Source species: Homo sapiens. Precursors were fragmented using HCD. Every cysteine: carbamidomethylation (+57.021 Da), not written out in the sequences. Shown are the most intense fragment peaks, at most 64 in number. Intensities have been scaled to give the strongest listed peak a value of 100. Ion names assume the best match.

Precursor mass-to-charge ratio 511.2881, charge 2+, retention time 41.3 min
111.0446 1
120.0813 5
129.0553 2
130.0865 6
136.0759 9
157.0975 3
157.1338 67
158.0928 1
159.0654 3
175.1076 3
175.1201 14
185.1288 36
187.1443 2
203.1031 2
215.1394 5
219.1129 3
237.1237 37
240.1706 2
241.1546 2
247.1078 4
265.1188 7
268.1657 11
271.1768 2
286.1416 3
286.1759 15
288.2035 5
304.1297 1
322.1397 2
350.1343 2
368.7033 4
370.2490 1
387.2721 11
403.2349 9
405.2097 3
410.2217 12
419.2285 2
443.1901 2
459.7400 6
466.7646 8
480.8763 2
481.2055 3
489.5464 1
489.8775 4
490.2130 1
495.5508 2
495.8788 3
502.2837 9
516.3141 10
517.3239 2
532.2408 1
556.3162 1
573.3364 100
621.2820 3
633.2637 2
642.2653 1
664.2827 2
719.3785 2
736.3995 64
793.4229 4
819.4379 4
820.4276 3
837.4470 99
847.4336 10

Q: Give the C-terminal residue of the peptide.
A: Arginine, i.e. R.

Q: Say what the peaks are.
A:
m/z 175.1201: y1 +R
m/z 288.2035: y2 +L
m/z 387.2721: y3 +V
m/z 516.3141: y4 +E
m/z 573.3364: y5 +G
m/z 736.3995: y6 +Y
m/z 368.7033: y6++
m/z 837.4470: y7 +T
m/z 419.2285: y7++
m/z 185.1288: b2 +AL
m/z 286.1759: b3 +T
m/z 158.0928: y1-NH3
m/z 271.1768: y2-NH3
m/z 370.2490: y3-NH3
m/z 719.3785: y6-NH3
m/z 819.4379: y7-H2O
m/z 820.4276: y7-NH3
m/z 410.2217: y7-H2O++
m/z 466.7646: y8-H2O++
m/z 268.1657: b3-H2O
m/z 157.1338: a2
m/z 502.2837: prec-H2O++
m/z 187.1443: int(LT-CO)
m/z 215.1394: int(LT)
m/z 237.1237: int(TY-CO)
m/z 247.1078: int(TY-H2O)
m/z 265.1188: int(TY)
m/z 286.1416: int(GEV)
m/z 304.1297: int(TYG-H2O)
m/z 322.1397: int(TYG)
m/z 350.1343: int(YGE)
m/z 136.0759: Imm-Y

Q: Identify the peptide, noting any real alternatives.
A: ALTYGEVLR
Posterior probability: 0.99

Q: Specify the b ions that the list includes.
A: b2 and b3.